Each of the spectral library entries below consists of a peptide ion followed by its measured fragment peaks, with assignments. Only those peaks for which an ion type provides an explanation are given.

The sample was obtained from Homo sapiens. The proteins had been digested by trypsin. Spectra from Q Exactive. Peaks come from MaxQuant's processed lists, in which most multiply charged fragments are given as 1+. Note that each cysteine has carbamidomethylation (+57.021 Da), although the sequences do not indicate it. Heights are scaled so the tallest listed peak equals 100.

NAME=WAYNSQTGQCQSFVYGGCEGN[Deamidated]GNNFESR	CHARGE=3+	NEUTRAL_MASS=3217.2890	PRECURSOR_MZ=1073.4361
x=230.1289 y=4 [a2]
x=235.1072 y=8 [int. AY]
x=258.1238 y=14 [b2]
x=262.1509 y=42 [y2]
x=278.1140 y=4 [int. YN]
x=289.0963 y=10 [int. QC]
x=358.1165 y=4 [int. CQS-H2O]
x=376.1281 y=4 [int. CQS]
x=391.1949 y=21 [y3]
x=421.1874 y=8 [b3]
x=538.2617 y=17 [y4]
x=652.3076 y=14 [y5]
x=662.2618 y=7 [y12-H2O++]
x=733.2889 y=7 [b6-NH3]
x=750.3192 y=9 [b6]
x=766.3493 y=6 [y6]
x=806.3502 y=4 [y7-NH3]
x=823.3696 y=80 [y7]
x=833.3497 y=7 [b7-H2O]
x=908.3898 y=5 [b8]
x=938.3934 y=31 [y8]
x=995.4143 y=69 [y9]
x=1036.4501 y=4 [b9]
x=1124.4656 y=30 [y10]
x=1284.4933 y=15 [y11]
x=1341.5126 y=30 [y12]
x=1393.5571 y=16 [b12-H2O]
x=1398.5369 y=100 [y13]
x=1561.6007 y=98 [y14]
x=1660.6707 y=20 [y15]
Assignment confidence: 99%